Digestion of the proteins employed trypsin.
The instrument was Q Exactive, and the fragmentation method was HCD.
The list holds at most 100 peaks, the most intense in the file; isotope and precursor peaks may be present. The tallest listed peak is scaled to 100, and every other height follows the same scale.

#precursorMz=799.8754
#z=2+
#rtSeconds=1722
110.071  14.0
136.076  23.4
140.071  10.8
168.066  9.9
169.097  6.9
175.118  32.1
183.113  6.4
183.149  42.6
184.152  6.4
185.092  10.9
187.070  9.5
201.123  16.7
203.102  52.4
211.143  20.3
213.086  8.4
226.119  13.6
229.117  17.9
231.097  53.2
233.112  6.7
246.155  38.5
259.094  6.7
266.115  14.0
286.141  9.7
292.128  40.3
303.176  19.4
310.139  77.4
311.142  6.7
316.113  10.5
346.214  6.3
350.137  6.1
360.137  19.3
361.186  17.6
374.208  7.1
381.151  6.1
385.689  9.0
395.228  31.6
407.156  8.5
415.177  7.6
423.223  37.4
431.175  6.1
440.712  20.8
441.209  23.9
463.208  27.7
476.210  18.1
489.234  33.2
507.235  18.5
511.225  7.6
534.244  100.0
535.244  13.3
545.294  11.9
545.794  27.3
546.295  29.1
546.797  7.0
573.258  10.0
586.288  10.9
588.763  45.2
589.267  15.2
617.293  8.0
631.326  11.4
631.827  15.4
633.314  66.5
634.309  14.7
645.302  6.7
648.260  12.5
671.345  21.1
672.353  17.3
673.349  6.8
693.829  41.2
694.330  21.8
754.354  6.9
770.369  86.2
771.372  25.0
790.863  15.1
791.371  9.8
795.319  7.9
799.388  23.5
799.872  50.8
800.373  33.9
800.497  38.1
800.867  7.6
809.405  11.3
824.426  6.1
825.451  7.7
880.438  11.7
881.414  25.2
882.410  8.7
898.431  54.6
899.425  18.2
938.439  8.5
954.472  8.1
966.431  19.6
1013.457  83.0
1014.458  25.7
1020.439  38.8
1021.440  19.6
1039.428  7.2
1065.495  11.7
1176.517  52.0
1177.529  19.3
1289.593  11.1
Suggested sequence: [Gln->pyro-Glu]-QTPLYDQHVAC[Carbamidomethyl]GAR (very strong, 99%)
Modified residues: cyclisation to pyroglutamate on the N-terminus and carbamidomethylation on C11
Chemical formula: C68H103N21O22S
Matched intensity: 64%
Observed mass: 1597.736 Da
Fragment matches:
110.071: immonium H
136.076: immonium Y
175.118: y1
183.149: PL-CO internal
184.152: PL-CO internal 13C
185.092: a2
211.143: PL internal
213.086: b2
246.155: y2
292.128: b3-H2O
303.176: y3
310.139: b3
311.142: b3 13C
374.208: PLY internal
381.151: DQH internal
385.689: y7(2+)
395.228: a4
407.156: YDQ internal
423.223: b4
441.209: y8-NH3(2+)
463.208: y4
489.234: PLYD internal
507.235: y9(2+)
534.244: y5
535.244: y5 13C
586.288: b5
588.763: y10(2+)
589.267: y10(2+) 13C
617.293: PLYDQ internal
633.314: y6
645.302: y11(2+)
693.829: y12(2+)
694.330: y12(2+) 13C
754.354: PLYDQH internal
770.369: y7
771.372: y7 13C
790.863: precursor-H2O(2+)
791.371: precursor-H2O(2+) 13C
799.872: precursor(2+)
800.373: precursor(2+) 13C
898.431: y8
938.439: a8
966.431: b8
1013.457: y9
1014.458: y9 13C
1065.495: b9
1176.517: y10
1177.529: y10 13C
1289.593: y11